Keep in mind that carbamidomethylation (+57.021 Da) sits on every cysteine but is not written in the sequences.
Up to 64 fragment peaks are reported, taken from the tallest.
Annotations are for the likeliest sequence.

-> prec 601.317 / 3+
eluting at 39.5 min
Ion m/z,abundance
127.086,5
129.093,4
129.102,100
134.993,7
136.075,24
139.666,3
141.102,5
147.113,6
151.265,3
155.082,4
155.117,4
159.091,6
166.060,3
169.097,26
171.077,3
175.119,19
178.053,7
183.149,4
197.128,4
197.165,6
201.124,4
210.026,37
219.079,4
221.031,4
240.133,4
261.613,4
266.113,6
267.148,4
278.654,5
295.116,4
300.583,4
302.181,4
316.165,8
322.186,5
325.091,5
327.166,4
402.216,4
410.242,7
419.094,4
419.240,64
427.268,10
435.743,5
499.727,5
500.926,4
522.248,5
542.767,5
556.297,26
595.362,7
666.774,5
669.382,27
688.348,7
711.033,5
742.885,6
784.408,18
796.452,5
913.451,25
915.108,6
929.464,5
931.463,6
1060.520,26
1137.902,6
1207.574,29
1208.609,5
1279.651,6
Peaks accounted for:
PA-CO internal 141.10
PA internal 169.10
y1 175.12
y4++ 278.65
PAF internal 316.17
y2 322.19
y3-NH3 402.22
b4-NH3 410.24
y3 419.24
b4 427.27
y8-NH3++ 522.25
y4 556.30
b6 595.36
y5 669.38
y11++ 688.35
y6 784.41
y7 913.45
y8 1060.52
y9 1207.57
Potential peptides:
* KIANPAFFEDLHPFR, high, 99%
PTMs: none | Calculated mass: 1800.9311 Da | Backbone bonds with an ion: 10 of 14 | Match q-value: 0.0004 | Neutral mass: 1800.929 Da | Residues whose order the peaks leave open: K1-N4, P5-A6

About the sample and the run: Source species: Salmo salar. Recorded for this sample: material: skin mucus; time: 7 weeks of feeding. Protease for the digest: trypsin. Recorded with HCD fragmentation (instrument: Q Exactive).